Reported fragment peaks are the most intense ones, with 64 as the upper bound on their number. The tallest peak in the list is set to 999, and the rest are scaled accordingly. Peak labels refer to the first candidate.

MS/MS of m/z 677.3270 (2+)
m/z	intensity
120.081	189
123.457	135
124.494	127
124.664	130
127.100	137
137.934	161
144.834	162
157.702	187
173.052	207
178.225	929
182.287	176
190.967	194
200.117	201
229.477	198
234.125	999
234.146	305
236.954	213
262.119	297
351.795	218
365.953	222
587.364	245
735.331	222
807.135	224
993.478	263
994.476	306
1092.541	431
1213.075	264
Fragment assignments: 120.081 immonium F; 234.125 a2; 234.146 y2; 262.119 b2; 993.478 y8; 994.476 y8 13C; 1092.541 y9
Candidates, best first:
  NFVQQM[+15.9949]QDISK (confidence 0.90)
Theoretical neutral mass: 1352.6395 Da
Error: -0.0 ppm
Explained intensity: 38%
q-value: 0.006
Organism: Plasmodium berghei
Neutral mass: 1352.639 Da

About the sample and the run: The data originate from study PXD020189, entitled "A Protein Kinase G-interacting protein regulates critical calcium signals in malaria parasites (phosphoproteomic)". Derived from Plasmodium berghei ANKA. Conditions of this sample: strain: ANKA. Digest: trypsin. Spectra from Orbitrap Fusion Lumos.